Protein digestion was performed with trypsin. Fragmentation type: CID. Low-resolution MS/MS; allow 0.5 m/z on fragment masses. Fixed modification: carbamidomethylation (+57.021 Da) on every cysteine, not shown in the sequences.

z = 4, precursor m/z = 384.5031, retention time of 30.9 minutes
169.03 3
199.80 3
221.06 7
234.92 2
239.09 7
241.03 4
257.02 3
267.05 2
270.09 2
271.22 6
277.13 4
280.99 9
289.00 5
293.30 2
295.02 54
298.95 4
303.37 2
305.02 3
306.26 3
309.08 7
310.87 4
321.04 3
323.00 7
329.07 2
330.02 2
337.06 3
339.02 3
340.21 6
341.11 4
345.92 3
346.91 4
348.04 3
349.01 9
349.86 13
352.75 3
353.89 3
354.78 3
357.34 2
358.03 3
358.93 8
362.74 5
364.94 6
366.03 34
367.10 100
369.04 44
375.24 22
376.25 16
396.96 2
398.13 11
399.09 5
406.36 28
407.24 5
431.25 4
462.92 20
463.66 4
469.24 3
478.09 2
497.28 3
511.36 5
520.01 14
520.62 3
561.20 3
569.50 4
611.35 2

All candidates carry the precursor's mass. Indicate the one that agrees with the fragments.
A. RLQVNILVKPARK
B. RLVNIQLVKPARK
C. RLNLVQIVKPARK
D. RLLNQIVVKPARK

Select A (RLQVNILVKPARK). The matched b and y ions number 18 for A, 10 for B, 12 for C and 9 for D.

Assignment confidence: very high
Matched peaks: y6^2+ (349.86), y7^2+ +L (406.36), y8^2+ +I (462.92), y9^2+ +N (520.01), b3 +RLQ (398.13), b4 +V (497.28), b5 +N (611.35)